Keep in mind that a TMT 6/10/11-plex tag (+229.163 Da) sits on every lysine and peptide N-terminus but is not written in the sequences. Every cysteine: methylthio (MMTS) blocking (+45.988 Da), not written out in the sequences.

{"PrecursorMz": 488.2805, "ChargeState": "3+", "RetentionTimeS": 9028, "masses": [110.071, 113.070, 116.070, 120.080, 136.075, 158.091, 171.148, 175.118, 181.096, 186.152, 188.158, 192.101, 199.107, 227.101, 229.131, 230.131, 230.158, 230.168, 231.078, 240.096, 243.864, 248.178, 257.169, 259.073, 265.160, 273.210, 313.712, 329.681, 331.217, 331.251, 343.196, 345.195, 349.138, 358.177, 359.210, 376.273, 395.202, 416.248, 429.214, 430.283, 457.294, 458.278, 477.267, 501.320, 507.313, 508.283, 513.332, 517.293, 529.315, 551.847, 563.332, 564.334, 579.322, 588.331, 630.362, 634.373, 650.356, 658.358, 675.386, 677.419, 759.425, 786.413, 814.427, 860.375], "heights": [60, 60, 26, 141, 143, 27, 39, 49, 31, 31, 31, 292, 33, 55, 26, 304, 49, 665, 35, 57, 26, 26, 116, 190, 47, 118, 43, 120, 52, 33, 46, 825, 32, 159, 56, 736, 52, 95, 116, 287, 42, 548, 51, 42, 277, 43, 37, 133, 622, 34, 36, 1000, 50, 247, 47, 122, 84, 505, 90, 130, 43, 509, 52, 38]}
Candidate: DIAEQLGMK
Match probability: 0.99
Lower-ranked matches: none
Chemical formula: C58[13C]8H113N13[15N]2O19S; Calculated monoisotopic mass: 1461.8267 Da; Precursor mass error: -4.8 ppm; Explained intensity: 61%; Observed mass: 1461.820 Da
Peak identities:
m/z 230.168: cleaved tag
m/z 345.195: b1
m/z 376.273: y1
m/z 430.283: a2
m/z 458.278: b2
m/z 501.320: a3
m/z 507.313: y2
m/z 529.315: b3
m/z 564.334: y3
m/z 630.362: a4
m/z 658.358: b4
m/z 677.419: y4
m/z 786.413: b5

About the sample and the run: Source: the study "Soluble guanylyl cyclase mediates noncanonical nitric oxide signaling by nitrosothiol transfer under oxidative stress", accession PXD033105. The study's record names Mus musculus and Rattus norvegicus. Proteolytic enzyme: trypsin. Note that the instrument was Q Exactive HF.